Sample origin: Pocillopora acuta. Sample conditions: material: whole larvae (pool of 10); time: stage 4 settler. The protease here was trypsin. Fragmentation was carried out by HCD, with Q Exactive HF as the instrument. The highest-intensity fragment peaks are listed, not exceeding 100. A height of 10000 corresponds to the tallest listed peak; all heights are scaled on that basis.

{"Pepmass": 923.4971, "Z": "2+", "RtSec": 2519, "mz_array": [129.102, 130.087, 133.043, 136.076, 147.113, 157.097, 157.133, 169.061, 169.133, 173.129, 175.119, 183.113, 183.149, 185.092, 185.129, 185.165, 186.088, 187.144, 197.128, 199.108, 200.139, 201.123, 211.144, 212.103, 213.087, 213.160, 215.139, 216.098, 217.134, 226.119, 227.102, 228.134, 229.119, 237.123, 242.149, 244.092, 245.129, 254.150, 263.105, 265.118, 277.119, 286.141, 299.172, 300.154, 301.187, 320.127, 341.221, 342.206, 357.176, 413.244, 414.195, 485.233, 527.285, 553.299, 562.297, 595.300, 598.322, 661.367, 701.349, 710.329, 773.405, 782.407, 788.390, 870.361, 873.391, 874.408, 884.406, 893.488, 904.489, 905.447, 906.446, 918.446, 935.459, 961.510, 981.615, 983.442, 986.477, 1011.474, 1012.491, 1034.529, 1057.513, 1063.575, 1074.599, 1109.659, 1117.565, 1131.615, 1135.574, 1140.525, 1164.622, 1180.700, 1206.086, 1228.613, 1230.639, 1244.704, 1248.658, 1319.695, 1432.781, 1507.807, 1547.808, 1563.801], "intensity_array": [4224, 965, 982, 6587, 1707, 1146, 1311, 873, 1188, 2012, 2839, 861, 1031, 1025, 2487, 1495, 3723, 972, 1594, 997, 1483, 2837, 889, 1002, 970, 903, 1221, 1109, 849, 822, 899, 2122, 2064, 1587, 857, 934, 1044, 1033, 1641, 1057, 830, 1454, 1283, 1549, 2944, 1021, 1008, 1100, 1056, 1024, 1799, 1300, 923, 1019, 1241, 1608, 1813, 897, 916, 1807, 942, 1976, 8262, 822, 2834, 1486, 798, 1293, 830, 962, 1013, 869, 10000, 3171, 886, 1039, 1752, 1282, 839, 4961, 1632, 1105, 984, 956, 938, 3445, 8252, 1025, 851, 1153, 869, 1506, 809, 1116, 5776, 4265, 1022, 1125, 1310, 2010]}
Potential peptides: {"GQIDLALTVFPETTQGR": "highly likely, 90%"}
Molecular formula: C81H132N22O27
Precursor error: +8.9 ppm
Bonds covered: 11 of 16
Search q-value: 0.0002
Order not shown by the fragments: G1-Q2, P11-E12, T13-G16
Peak assignments: y8 = 935.459, y7 = 788.390, y10 = 1135.574, y11 = 1248.658, y9 = 1034.529, y12 = 1319.695, b2 = 186.088, y1 = 175.119, b6 = 598.322, b4 = 414.195, int(DLA) = 300.154, y14 = 1547.808, b3 = 299.172, y5 = 562.297, int(QID) = 357.176, y13 = 1432.781, y10-H2O = 1117.565, b5 = 527.285, b2-NH3 = 169.061, y11-H2O = 1230.639
Probably mixed in: TYTLNLEFYGEVDPGK, charge 2, m/z 923.44; its peaks: y1 = 147.113, b2 = 265.118, y3 = 301.187, y7 = 701.349, y9 = 1011.474, y10 = 1140.525